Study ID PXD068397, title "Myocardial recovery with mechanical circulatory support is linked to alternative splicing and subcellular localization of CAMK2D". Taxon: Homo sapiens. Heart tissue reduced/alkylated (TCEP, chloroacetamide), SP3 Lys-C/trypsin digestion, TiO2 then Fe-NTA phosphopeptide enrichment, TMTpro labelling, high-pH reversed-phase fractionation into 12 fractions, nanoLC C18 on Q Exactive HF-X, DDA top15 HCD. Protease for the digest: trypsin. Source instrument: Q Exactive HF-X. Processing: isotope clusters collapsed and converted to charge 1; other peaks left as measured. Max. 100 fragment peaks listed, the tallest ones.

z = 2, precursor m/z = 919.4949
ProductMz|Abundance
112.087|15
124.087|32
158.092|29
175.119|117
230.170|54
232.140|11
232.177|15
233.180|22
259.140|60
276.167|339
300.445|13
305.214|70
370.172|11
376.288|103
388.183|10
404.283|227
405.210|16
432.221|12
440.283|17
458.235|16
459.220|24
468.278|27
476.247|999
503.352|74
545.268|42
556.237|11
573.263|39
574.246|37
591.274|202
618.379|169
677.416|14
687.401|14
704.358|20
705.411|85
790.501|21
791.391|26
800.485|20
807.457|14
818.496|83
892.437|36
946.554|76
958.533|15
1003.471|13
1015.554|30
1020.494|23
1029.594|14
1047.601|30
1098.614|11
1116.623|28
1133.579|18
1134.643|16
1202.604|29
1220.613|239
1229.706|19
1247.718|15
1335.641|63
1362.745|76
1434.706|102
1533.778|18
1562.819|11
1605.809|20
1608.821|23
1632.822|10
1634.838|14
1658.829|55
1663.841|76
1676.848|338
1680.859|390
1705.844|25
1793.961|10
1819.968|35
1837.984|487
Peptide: (tmtpro)-VVDSLQTSLDAETR (99%)
Modifications: a TMTpro tag on the N-terminus
Elemental formula: C71[13C]7H133N19[15N]2O29
Calculated monoisotopic mass: 1836.9754 Da
Precursor mass error: -0.1 ppm
Bond coverage: 13 of 13
Measured neutral mass: 1836.975 Da
What each peak is: y1+ = 175.119 | y2+ = 276.167 | y3+ = 405.210 | y4+ = 476.247 | y5+ = 591.274 | y6+ = 704.358 | y7+ = 791.391 | y8+ = 892.437 | y9+ = 1020.494 | y10+ = 1133.579 | y11+ = 1220.613 | y12+ = 1335.641 | y13+ = 1434.706 | b1+ = 404.283 | b2+ = 503.352 | b3+ = 618.379 | b4+ = 705.411 | b5+ = 818.496 | b6+ = 946.554 | b7+ = 1047.601 | b8+ = 1134.643 | b9+ = 1247.718 | b10+ = 1362.745 | b12+ = 1562.819 | y1-NH3+ = 158.092 | y2-NH3+ = 259.140 | y3-NH3+ = 388.183 | y4-H2O+ = 458.235 | y4-NH3+ = 459.220 | y5-H2O+ = 573.263 | y5-NH3+ = 574.246 | y9-NH3+ = 1003.471 | y11-H2O+ = 1202.604 | b4-H2O+ = 687.401 | b5-H2O+ = 800.485 | b7-H2O+ = 1029.594 | b8-H2O+ = 1116.623 | b9-H2O+ = 1229.706 | a1+ = 376.288 | a4+ = 677.416 | a5+ = 790.501 | parent+ = 1837.984 | imm R-NH3 = 112.087 | tag ion = 305.214